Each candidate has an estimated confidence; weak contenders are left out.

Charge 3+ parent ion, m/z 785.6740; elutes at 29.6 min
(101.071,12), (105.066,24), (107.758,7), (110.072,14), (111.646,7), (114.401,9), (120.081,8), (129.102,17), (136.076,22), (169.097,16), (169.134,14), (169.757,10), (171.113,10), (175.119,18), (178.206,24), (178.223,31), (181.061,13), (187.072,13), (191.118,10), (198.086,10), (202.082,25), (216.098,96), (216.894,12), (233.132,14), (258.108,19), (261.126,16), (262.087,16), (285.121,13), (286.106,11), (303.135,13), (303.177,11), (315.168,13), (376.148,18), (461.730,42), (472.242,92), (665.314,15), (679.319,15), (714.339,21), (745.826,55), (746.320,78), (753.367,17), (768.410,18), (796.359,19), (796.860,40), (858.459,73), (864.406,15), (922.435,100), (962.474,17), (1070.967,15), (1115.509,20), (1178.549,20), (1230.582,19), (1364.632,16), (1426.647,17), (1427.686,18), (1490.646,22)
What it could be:
- SQSSNM[+15.9949]LTPYDYSSVM[+15.9949]HYGR (0.90)
Mods: oxidation on M6 and oxidation on M16
Formula: C99H147N27O36S2
Calculated mass: 2353.9943 Da
Error: +2.5 ppm
Backbone bonds with an ion: 10 of 19
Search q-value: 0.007
Neutral mass: 2354.000 Da
Stretches of unproven order: S1-Q2, S4-L7, Y12-S13, S14-V15, M16-G19
Peak labels: 175.12 (y1), 679.32 (y5), 1115.51 (y9), 1230.58 (y10), 745.83 (y12++), 796.36 (y13++), 216.10 (b2), 303.14 (b3), 962.47 (b9), 1490.65 (b13), 1426.65 (y12-CH4SO), 198.09 (b2-H2O), 285.12 (b3-H2O), 286.11 (b3-NH3), 746.32 (b7-H2O), 101.07 (imm Q), 110.07 (imm H), 136.08 (imm Y)

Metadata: The sample: run type: standard; material: synthetic tryptic peptide pool. Note that the data were acquired on Orbitrap Fusion ETD with HCD fragmentation. Origin: chemical peptide synthesis.